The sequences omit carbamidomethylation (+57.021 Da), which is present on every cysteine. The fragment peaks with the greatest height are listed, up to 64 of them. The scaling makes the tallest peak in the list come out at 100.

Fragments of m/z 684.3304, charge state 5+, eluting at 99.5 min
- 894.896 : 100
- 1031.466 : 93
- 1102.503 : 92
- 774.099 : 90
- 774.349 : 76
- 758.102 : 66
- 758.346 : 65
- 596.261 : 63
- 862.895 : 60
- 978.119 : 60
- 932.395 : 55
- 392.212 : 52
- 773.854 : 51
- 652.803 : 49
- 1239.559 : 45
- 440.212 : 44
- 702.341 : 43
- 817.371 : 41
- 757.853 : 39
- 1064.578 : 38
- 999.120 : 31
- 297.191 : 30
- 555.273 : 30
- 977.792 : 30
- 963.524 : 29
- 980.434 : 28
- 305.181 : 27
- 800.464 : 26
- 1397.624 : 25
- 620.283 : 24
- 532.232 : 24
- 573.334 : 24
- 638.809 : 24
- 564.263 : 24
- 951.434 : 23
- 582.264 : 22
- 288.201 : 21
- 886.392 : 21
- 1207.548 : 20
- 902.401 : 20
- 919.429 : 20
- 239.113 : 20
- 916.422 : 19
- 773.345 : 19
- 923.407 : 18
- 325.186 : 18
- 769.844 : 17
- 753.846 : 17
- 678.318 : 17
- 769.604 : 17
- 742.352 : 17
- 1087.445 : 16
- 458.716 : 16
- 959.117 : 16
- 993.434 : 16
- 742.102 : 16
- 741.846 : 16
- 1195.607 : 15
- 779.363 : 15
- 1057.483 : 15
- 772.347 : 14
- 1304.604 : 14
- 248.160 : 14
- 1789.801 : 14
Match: LVIPGGIDTHTHM(ox)QLPFM(ox)GTHAVDDFYSGTK
Chance of being right: 99%
Mods: oxidation on M13 and oxidation on M18; Elemental formula: C152H229N39O47S2; Mass error: -0.4 ppm; Matched intensity: 41%; Cleavages seen: 15 of 30; Neutral mass: 3416.616 Da; Order not shown by the fragments: L1-P4, G5-I7, D8-Q14, P16-M18, G19-T20, T30-K31
Ion assignments: 894.896: y16²⁺, 1031.466: y9, 1102.503: y10, 862.895: y16-CH4SO²⁺, 932.395: y8, 392.212: y4, 1239.559: y11, 440.212: PGGID internal, 702.341: y6, 817.371: y7, 999.120: y27³⁺, 555.273: y5, 305.181: y3, 1397.624: y13, 620.283: y11²⁺, 951.434: y17²⁺, 886.392: y16-NH3²⁺, 923.407: y24³⁺, 325.186: IPGG internal, 1057.483: b29³⁺, 248.160: y2

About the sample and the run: Organism(s): Mytilus edulis. Recorded for this sample: material: digestive gland mitochondria; extract: phosphoprotein enrichment; treatment: hypoxia-reoxygenation (10 min anoxia, 15 min reoxygenation). Peptides were generated by digestion with trypsin. MS instrument: Q Exactive.